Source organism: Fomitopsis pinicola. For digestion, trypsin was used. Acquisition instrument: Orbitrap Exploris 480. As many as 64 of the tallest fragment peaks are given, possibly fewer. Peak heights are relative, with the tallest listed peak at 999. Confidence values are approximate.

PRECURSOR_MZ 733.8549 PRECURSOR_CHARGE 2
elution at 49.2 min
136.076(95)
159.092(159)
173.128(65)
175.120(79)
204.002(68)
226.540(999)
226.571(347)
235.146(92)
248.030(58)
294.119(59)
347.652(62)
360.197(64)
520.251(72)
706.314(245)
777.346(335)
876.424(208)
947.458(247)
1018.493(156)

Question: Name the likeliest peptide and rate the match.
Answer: VYWAAVAGSSDNAR
Assignment confidence: very high

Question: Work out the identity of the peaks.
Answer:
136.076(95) imm. Y
159.092(159) imm. W
173.128(65) unassigned
175.120(79) y1
204.002(68) unassigned
226.540(999) unassigned
226.571(347) unassigned
235.146(92) a2
248.030(58) unassigned
294.119(59) unassigned
347.652(62) unassigned
360.197(64) y3
520.251(72) b4
706.314(245) y7
777.346(335) y8
876.424(208) y9
947.458(247) y10
1018.493(156) y11

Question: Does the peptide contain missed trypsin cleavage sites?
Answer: No.